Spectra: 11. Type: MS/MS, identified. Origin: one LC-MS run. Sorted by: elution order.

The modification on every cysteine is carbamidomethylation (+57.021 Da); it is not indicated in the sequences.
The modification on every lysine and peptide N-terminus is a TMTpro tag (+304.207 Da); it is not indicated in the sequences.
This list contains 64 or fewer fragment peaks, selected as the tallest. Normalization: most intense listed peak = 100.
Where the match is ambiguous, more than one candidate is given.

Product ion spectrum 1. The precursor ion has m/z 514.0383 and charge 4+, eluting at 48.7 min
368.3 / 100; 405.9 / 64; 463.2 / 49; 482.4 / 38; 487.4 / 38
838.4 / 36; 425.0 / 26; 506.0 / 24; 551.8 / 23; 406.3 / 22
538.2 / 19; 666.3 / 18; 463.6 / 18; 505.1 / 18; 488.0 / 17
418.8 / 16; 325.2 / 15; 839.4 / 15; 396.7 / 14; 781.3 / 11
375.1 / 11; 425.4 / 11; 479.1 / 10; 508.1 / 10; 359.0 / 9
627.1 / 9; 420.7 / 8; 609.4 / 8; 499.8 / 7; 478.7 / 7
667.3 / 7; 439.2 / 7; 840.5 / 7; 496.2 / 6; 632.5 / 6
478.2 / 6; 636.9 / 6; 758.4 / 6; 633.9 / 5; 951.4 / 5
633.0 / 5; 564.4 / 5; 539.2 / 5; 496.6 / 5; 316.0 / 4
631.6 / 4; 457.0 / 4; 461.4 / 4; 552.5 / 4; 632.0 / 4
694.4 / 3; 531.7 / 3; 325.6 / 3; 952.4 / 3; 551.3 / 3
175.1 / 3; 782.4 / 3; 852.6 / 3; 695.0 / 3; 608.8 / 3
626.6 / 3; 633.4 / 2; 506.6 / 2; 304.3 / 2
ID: VKHELGDGAYAER
Confidence: 99%
Precursor mass error: -0.4 ppm
Share of listed intensity explained: 46%
Bond coverage: 11 of 12
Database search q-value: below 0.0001
Measured neutral mass: 2052.124 Da
Matched peaks: 175.1 (y_1+); 304.3 (y_2+); 375.1 (y_3+); 418.8 (b_2++); 425.0 (b_6+++); 463.2 (b_7+++); 482.4 (b_8+++); 487.4 (b_3++); 506.0 (b_9+++); 538.2 (y_4+); 539.2 (y_4+ 13C); 551.8 (b_4++); 627.1 (b_12+++); 636.9 (b_6++); 666.3 (y_6+); 667.3 (y_6+ 13C); 694.4 (b_7++); 758.4 (b_9++); 781.3 (y_7+); 782.4 (y_7+ 13C); 838.4 (y_8+); 839.4 (y_8+ 13C); 951.4 (y_9+); 952.4 (y_9+ 13C)

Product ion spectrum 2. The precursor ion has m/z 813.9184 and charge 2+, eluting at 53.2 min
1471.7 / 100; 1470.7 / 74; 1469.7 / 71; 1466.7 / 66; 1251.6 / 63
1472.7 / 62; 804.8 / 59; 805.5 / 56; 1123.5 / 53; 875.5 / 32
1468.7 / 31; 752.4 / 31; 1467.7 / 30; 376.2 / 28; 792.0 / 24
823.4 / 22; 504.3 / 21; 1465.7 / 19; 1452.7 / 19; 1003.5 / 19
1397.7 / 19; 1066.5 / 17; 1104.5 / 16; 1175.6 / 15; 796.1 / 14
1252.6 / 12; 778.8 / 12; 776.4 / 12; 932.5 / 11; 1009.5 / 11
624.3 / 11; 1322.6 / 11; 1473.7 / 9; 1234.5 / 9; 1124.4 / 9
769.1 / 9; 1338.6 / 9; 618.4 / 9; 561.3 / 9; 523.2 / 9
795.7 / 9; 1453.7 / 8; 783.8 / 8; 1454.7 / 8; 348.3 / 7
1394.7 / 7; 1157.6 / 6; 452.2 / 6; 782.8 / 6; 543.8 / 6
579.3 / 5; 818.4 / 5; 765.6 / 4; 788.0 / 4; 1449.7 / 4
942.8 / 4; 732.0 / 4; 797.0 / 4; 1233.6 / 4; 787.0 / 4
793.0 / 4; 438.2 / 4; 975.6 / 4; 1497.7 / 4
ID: AQGGWAGATAYNR
Confidence: 99%
Precursor mass error: -0.8 ppm
Share of listed intensity explained: 43%
Bond coverage: 12 of 12
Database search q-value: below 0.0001
Measured neutral mass: 1625.822 Da
Matched peaks: 348.3 (a_1+); 376.2 (b_1+); 452.2 (y_3+); 504.3 (b_2+); 523.2 (y_4+); 561.3 (b_3+); 618.4 (b_4+); 624.3 (y_5+); 752.4 (y_7+); 776.4 (a_5+); 804.8 (precursor-H2O++); 823.4 (y_8+); 875.5 (b_6+); 932.5 (b_7+); 975.6 (a_8+); 1003.5 (b_8+); 1009.5 (y_9+); 1066.5 (y_10+); 1104.5 (b_9+); 1123.5 (y_11+); 1124.4 (y_11+ 13C); 1157.6 (b_10-H2O+); 1175.6 (b_10+); 1233.6 (y_12-H2O+); 1234.5 (y_12-NH3+); 1251.6 (y_12+); 1252.6 (y_12+ 13C); 1338.6 (b_11+); 1452.7 (b_12+); 1453.7 (b_12+ 13C)

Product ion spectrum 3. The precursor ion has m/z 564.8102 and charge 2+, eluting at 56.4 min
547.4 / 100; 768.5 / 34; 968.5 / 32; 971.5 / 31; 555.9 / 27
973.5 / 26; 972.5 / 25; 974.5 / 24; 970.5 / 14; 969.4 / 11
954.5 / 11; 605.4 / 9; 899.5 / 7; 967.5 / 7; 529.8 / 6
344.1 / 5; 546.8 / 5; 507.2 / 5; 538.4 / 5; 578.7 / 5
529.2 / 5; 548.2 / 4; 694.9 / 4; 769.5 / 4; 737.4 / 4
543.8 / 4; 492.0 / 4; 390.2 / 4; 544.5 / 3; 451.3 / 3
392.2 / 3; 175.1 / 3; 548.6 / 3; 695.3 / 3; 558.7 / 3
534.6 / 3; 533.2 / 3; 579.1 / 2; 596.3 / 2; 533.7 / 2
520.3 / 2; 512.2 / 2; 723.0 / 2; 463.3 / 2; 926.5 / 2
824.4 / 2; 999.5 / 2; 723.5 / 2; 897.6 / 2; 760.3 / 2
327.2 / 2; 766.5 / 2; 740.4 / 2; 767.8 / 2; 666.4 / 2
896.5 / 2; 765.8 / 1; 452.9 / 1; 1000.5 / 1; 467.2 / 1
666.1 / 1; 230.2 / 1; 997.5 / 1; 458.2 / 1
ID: SAAAYWR
Confidence: 99%
Precursor mass error: +0.9 ppm
Share of listed intensity explained: 23%
Bond coverage: 6 of 6
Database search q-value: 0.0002
Measured neutral mass: 1127.606 Da
Matched peaks: 175.1 (y_1+); 344.1 (y_2-NH3+); 392.2 (b_1+); 463.3 (b_2+); 507.2 (y_3-NH3+); 534.6 (b_3+); 555.9 (precursor-H2O++); 605.4 (b_4+); 737.4 (y_6+); 768.5 (b_5+); 769.5 (b_5+ 13C); 926.5 (a_6+); 954.5 (b_6+)

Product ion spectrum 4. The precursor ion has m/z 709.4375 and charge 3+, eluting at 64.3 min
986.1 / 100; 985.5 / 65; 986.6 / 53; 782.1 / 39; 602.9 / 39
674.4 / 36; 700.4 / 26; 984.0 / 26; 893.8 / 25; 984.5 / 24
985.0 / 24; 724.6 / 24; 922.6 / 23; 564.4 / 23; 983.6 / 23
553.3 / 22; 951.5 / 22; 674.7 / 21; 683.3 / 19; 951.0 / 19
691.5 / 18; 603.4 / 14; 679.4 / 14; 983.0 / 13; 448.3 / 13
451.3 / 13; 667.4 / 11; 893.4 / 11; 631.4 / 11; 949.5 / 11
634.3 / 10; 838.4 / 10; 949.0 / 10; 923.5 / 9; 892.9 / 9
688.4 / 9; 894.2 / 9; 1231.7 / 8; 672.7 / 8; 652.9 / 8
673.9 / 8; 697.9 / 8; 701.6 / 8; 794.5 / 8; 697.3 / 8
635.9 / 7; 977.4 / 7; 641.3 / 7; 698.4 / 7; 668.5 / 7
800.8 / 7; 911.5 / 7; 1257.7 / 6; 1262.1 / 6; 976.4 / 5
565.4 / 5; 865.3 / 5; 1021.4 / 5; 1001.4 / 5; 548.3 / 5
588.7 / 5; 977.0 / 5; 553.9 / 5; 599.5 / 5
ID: GTKPIVGADDLK
Confidence: 99%
Precursor mass error: -1.0 ppm
Share of listed intensity explained: 28%
Bond coverage: 8 of 11
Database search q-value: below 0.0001
Measured neutral mass: 2125.291 Da
Matched peaks: 448.3 (b_3++); 451.3 (y_1+); 553.3 (b_5++); 564.4 (y_2+); 565.4 (y_2+ 13C); 602.9 (b_6++); 631.4 (b_7++); 667.4 (b_8++); 679.4 (y_3+); 724.6 (b_9++); 782.1 (b_10++); 794.5 (y_4+); 838.4 (b_11++); 865.3 (y_5+); 922.6 (y_6+); 923.5 (y_6+ 13C); 1021.4 (y_7+); 1231.7 (y_9+)

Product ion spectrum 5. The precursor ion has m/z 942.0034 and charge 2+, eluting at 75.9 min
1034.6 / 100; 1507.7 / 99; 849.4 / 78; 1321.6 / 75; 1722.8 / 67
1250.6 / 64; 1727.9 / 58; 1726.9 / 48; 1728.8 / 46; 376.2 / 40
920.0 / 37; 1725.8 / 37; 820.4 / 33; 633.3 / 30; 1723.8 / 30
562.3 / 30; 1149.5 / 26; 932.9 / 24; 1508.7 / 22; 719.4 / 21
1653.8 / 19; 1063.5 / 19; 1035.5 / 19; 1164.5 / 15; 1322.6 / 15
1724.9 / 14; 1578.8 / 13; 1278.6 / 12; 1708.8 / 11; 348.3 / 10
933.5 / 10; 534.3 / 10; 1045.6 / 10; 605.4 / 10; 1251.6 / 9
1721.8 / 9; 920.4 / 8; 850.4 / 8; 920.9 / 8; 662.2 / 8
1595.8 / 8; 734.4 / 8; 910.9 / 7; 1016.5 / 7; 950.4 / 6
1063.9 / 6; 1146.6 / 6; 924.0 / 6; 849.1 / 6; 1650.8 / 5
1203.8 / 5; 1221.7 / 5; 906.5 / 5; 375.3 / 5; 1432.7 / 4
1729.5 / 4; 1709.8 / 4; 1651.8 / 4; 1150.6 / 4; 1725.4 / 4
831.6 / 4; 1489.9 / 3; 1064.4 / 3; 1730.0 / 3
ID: AWATDTITGGPGYIR
Confidence: 99%
Precursor mass error: +0.7 ppm
Share of listed intensity explained: 66%
Bond coverage: 13 of 14
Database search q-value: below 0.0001
Measured neutral mass: 1881.992 Da
Matched peaks: 348.3 (a_1+); 376.2 (b_1+); 534.3 (a_2+); 562.3 (b_2+); 605.4 (a_3+ or y_5+); 633.3 (b_3+); 662.2 (y_6+); 719.4 (y_7+); 734.4 (b_4+); 820.4 (y_8+); 831.6 (b_5-H2O+); 849.4 (b_5+); 850.4 (b_5+ 13C); 932.9 (precursor-H2O++); 933.5 (y_9+); 950.4 (b_6+); 1016.5 (y_10-H2O+); 1034.6 (y_10+); 1035.5 (y_10+ 13C); 1045.6 (b_7-H2O+); 1063.5 (b_7+); 1146.6 (b_8-H2O+); 1149.5 (y_11+); 1150.6 (y_11+ 13C); 1164.5 (b_8+); 1221.7 (b_9+); 1250.6 (y_12+); 1251.6 (y_12+ 13C); 1278.6 (b_10+); 1321.6 (y_13+); 1322.6 (y_13+ 13C); 1432.7 (b_12+); 1507.7 (y_14+); 1508.7 (y_14+ 13C); 1578.8 (b_13-NH3+); 1595.8 (b_13+); 1708.8 (b_14+); 1709.8 (b_14+ 13C)

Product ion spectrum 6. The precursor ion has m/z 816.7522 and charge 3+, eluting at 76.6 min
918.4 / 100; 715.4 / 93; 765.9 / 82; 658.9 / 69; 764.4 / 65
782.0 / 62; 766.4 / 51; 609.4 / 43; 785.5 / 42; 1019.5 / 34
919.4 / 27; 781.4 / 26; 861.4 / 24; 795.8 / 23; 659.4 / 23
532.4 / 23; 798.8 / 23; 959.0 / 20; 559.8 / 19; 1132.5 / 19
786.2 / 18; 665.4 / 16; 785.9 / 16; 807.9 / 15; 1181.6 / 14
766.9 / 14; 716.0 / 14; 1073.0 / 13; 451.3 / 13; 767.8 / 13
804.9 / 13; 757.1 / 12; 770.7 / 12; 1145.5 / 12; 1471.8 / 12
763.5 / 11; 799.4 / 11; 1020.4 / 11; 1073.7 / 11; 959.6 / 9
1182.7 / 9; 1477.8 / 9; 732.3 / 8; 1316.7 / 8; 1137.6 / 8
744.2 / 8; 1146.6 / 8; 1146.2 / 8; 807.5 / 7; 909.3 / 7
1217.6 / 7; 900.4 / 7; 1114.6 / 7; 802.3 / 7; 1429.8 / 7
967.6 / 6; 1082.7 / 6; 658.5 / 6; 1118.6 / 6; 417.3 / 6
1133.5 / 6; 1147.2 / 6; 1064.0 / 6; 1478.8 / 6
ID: SDSAPVQEVVLTGDDVDLER
Confidence: 90%
Precursor mass error: -0.2 ppm
Share of listed intensity explained: 55%
Bond coverage: 11 of 19
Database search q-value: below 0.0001
Measured neutral mass: 2447.235 Da
Matched peaks: 417.3 (y_3+); 532.4 (y_4+); 559.8 (b_8++); 609.4 (b_9++); 658.9 (b_10++); 665.4 (b_4+); 715.4 (b_11++); 757.1 (b_12-H2O++); 765.9 (b_12++); 785.5 (b_13-H2O++ or y_14-H2O++); 861.4 (y_7+); 918.4 (y_8+); 919.4 (y_8+ 13C); 959.0 (b_16++); 1019.5 (y_9+); 1020.4 (y_9+ 13C); 1064.0 (b_18-H2O++); 1073.0 (b_18++); 1114.6 (y_10-H2O+); 1118.6 (b_8+); 1132.5 (y_10+); 1133.5 (y_10+ 13C); 1137.6 (b_19++); 1217.6 (b_9+); 1316.7 (b_10+); 1429.8 (b_11+)

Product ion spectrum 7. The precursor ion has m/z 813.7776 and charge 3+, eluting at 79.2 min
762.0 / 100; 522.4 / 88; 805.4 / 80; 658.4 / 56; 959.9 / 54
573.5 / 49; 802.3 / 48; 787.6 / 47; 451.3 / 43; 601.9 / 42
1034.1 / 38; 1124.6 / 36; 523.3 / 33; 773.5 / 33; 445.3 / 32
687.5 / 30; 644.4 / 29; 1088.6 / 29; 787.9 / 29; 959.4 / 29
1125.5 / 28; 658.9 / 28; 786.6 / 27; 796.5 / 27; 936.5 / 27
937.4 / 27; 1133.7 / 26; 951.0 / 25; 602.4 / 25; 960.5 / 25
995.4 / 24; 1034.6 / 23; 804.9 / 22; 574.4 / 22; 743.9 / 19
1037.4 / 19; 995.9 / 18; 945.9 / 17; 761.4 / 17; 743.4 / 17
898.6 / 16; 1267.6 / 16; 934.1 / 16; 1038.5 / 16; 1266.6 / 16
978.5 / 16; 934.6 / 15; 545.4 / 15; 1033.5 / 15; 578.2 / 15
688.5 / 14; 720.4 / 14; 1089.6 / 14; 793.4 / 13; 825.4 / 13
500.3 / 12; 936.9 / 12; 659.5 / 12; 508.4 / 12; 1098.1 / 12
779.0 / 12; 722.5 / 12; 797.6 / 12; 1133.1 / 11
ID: VAVIVSSGAGGLSTYEAQAQAR
Confidence: 99%
Precursor mass error: +0.8 ppm
Share of listed intensity explained: 31%
Bond coverage: 12 of 21
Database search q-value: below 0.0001
Measured neutral mass: 2438.311 Da
Matched peaks: 445.3 (y_4+); 573.5 (y_5+); 601.9 (b_11++); 644.4 (y_6+); 658.4 (b_12++); 687.5 (b_4+); 688.5 (b_4+ 13C); 773.5 (y_7+); 786.6 (b_5+); 898.6 (b_16++); 936.5 (y_8+); 1034.1 (b_19++); 1037.4 (y_9+); 1038.5 (y_9+ 13C); 1088.6 (b_9+ or b_20-H2O++); 1124.6 (y_10+); 1125.5 (y_10+ 13C); 1133.1 (b_21++)

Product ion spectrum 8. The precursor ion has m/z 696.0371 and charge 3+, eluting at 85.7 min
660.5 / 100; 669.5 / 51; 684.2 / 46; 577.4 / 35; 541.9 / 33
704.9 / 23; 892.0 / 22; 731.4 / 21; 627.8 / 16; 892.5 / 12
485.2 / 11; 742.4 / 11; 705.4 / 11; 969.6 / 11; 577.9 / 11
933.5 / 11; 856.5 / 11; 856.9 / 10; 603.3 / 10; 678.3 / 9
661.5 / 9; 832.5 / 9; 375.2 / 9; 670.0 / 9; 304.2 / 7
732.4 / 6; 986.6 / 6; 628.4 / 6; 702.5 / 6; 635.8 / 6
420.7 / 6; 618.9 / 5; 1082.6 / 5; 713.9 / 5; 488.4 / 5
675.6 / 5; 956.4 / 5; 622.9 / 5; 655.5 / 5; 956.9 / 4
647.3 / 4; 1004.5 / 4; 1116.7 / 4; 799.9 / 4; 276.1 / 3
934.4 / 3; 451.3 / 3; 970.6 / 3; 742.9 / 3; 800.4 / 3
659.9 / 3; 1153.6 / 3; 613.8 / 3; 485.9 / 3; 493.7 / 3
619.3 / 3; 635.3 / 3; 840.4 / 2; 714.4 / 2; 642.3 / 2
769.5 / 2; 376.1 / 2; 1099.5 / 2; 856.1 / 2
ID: SLTYAELATTAGDLAER
Confidence: 99%
Precursor mass error: -0.9 ppm
Share of listed intensity explained: 71%
Bond coverage: 12 of 16
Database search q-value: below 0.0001
Measured neutral mass: 2085.089 Da
Matched peaks: 304.2 (y_2+); 375.2 (y_3+); 376.1 (y_3+ 13C); 485.2 (b_6++); 488.4 (y_4+); 541.9 (b_7++); 577.4 (b_8++); 603.3 (y_5+); 618.9 (b_9-H2O++); 627.8 (b_9++); 642.3 (y_6-H2O+); 660.5 (y_6+); 661.5 (y_6+ 13C); 669.5 (b_10-H2O++); 678.3 (b_10++); 704.9 (b_11-H2O++); 713.9 (b_11++); 731.4 (y_7+); 732.4 (y_7+ 13C); 742.4 (b_12++); 769.5 (b_4+); 832.5 (y_8+); 840.4 (b_5+); 856.5 (b_14++); 892.0 (b_15++); 933.5 (y_9+); 934.4 (y_9+ 13C); 969.6 (b_6+); 970.6 (b_6+ 13C); 986.6 (y_10-H2O+); 1004.5 (y_10+); 1082.6 (b_7+); 1153.6 (b_8+)

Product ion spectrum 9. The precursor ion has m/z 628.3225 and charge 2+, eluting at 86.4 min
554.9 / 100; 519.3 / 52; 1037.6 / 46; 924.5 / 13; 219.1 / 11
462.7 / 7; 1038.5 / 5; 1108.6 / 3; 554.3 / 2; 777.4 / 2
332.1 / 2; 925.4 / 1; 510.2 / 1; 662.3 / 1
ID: DLEDFIAE
Confidence: 99%
Precursor mass error: +0.0 ppm
Share of listed intensity explained: 34%
Bond coverage: 5 of 7
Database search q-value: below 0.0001
Measured neutral mass: 1254.630 Da
Matched peaks: 219.1 (y_2+); 332.1 (y_3+); 662.3 (b_3+); 777.4 (b_4+); 924.5 (b_5+); 925.4 (b_5+ 13C); 1037.6 (b_6+); 1038.5 (b_6+ 13C); 1108.6 (b_7+)

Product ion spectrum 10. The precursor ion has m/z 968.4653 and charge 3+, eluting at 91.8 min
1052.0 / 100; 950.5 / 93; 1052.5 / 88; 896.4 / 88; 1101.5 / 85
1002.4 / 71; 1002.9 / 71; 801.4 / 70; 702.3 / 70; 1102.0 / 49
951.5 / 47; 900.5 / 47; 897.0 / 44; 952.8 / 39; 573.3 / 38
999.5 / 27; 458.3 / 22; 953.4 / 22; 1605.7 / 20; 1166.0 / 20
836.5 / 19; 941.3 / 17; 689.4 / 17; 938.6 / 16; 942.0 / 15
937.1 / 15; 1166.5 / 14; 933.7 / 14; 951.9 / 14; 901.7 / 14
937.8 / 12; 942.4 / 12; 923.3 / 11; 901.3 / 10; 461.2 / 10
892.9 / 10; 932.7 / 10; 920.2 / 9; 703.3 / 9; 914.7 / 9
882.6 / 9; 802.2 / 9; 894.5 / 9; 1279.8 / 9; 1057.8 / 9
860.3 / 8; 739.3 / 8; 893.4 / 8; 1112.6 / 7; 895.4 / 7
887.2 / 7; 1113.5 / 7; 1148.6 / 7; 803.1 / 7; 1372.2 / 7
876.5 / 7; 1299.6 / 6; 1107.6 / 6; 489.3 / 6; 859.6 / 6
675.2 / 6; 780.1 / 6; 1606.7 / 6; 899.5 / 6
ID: DALAGEDDAEDAQWLVVVEDPDAR
Confidence: 90%
Precursor mass error: -1.8 ppm
Share of listed intensity explained: 47%
Bond coverage: 9 of 23
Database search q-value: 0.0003
Measured neutral mass: 2902.374 Da
Matched peaks: 458.3 (y_4+); 573.3 (y_5+); 702.3 (y_6+); 703.3 (y_6+ 13C); 739.3 (b_12++); 801.4 (y_7+); 896.4 (b_14++); 900.5 (y_8+); 952.8 (b_15++); 999.5 (y_9+); 1002.4 (b_16++); 1052.0 (b_17++); 1101.5 (b_18++); 1112.6 (y_10+); 1166.0 (b_19++); 1605.7 (b_13+); 1606.7 (b_13+ 13C)

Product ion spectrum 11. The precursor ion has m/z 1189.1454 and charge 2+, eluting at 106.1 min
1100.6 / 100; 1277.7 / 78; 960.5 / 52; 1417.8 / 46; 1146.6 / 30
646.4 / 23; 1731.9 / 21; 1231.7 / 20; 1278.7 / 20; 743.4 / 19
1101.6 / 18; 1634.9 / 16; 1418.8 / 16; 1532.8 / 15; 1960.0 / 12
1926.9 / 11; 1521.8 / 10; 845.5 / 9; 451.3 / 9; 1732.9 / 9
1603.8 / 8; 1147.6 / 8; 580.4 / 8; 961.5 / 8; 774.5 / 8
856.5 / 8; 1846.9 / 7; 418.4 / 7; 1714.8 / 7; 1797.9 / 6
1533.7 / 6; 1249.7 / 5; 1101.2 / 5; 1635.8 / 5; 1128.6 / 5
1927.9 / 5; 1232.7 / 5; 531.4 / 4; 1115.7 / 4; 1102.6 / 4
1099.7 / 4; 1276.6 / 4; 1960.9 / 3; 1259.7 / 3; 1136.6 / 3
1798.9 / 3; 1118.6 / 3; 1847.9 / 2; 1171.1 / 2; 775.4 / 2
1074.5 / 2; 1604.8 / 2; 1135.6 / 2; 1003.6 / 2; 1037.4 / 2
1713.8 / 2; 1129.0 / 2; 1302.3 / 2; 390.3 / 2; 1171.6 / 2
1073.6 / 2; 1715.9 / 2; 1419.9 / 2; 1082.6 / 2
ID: ILDQADWMPFLYEK
Confidence: 99%
Precursor mass error: +3.3 ppm
Share of listed intensity explained: 92%
Bond coverage: 13 of 13
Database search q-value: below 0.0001
Measured neutral mass: 2376.276 Da
Matched peaks: 390.3 (a_1+); 418.4 (b_1+); 451.3 (y_1+); 531.4 (b_2+); 580.4 (y_2+); 646.4 (b_3+); 743.4 (y_3+); 774.5 (b_4+); 775.4 (b_4+ 13C); 845.5 (b_5+); 856.5 (y_4+); 960.5 (b_6+); 961.5 (b_6+ 13C); 1003.6 (y_5+); 1082.6 (y_6-H2O+); 1100.6 (y_6+); 1118.6 (a_7+); 1128.6 (b_7-H2O+); 1146.6 (b_7+); 1147.6 (b_7+ 13C); 1231.7 (y_7+); 1232.7 (y_7+ 13C); 1249.7 (a_8+); 1259.7 (b_8-H2O+); 1277.7 (b_8+); 1278.7 (b_8+ 13C); 1417.8 (y_8+); 1418.8 (y_8+ 13C); 1521.8 (b_10+); 1532.8 (y_9+); 1533.7 (y_9+ 13C); 1603.8 (y_10+); 1604.8 (y_10+ 13C); 1634.9 (b_11+); 1635.8 (b_11+ 13C); 1713.8 (y_11-H2O+); 1714.8 (y_11-NH3+); 1715.9 (y_11-NH3+ 13C); 1731.9 (y_11+); 1732.9 (y_11+ 13C); 1797.9 (b_12+); 1798.9 (b_12+ 13C); 1846.9 (y_12+); 1847.9 (y_12+ 13C); 1926.9 (b_13+); 1927.9 (b_13+ 13C); 1960.0 (y_13+); 1960.9 (y_13+ 13C)

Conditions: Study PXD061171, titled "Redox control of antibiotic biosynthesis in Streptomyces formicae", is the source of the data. Sample organism: Streptomyces formicae. Digestion of the proteins employed trypsin. Instrument and fragmentation method: Orbitrap Eclipse, CID. Low-resolution MS/MS; allow 0.5 m/z on fragment masses.